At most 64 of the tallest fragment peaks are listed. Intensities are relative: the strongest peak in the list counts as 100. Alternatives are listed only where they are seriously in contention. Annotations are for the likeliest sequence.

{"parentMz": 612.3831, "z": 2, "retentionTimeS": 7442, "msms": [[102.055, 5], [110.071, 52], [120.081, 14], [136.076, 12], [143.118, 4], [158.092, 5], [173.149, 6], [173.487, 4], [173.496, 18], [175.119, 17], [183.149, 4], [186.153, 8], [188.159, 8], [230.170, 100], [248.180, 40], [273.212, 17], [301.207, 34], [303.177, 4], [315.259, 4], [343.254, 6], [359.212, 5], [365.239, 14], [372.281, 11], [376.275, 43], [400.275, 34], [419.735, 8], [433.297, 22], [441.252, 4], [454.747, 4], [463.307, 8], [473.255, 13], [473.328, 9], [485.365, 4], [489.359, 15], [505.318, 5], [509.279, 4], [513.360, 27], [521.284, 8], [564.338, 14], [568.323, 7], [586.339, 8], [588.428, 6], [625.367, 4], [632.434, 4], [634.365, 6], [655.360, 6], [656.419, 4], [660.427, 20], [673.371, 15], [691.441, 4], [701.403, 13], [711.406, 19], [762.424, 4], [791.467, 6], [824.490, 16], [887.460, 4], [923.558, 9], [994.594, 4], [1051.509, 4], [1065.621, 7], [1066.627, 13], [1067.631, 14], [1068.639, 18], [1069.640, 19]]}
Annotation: 376.275 -> y1 +K[TMT6plex], 433.297 -> y2 +G, 564.338 -> y3 +M, 711.406 -> y4 +F, 824.490 -> y5 +L, 923.558 -> y6 +V, 301.207 -> b1 +[TMT6plex]-A, 400.275 -> b2 +V, 513.360 -> b3 +L, 660.427 -> b4 +F, 791.467 -> b5 +M, 273.212 -> a1, 372.281 -> a2, 485.365 -> a3, 632.434 -> a4, 120.081 -> F immonium, 230.170 -> tag ion
Candidate sequences:
  [TMT6plex]-AVLFMGK[TMT6plex]: almost certain
Molecular formula: C52[13C]8H100N10[15N]2O12S
Calculated mass: 1222.7513 Da
Matched intensity: 46%
Bonds covered: 6 of 6
Source protein: Alpha-1-antitrypsin (SERPINA1, P50447)
Protein positions: 408-414
Organism: Sus scrofa
Residues the ladder does not order: none

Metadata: The sample material stems from Sus scrofa domesticus. Sample details: strain: Large White; material: myocardial tissue. Protease: trypsin. Instrument: Orbitrap Fusion; fragmentation: HCD.